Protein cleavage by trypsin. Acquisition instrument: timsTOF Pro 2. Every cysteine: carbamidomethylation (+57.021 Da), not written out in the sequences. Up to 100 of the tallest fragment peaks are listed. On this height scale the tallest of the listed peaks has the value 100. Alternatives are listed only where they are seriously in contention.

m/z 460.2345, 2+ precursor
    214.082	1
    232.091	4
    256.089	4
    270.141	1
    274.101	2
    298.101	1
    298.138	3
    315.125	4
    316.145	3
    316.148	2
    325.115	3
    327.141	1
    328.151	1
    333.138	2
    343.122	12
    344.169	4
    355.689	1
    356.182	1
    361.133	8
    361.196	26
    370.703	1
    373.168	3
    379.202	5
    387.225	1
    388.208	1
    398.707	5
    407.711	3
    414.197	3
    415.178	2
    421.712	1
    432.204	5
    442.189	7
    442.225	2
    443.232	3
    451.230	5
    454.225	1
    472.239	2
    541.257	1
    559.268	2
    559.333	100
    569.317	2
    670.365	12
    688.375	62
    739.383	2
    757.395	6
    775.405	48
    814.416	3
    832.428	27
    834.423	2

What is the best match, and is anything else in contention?
SGSEVVWR
Confidence: 99%

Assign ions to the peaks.
b3-H2O	214.082
b3	232.091
internal GSE-H2O	256.089
internal GSE	274.101
internal SEV-H2O	298.138
internal SEV	316.148
a4	333.138
b4-H2O	343.122
y2-NH3	344.169
b4	361.133
y2	361.196
internal GSEV	373.168
y6-H2O²⁺	379.202
y6²⁺	388.208
y7-H2O²⁺	407.711
b5-H2O	442.189
parent-H2O²⁺	451.230
b6-H2O	541.257
b6	559.268
y4	559.333
y5-H2O	670.365
y5	688.375
y6-H2O	757.395
y6	775.405
y7-H2O	814.416
y7	832.428

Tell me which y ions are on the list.
y2, y4, y5, y6 and y7.

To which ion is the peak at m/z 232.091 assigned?
m/z 232.091 is labelled b3, which refers to the first 3 residues (SGS), charge 1+.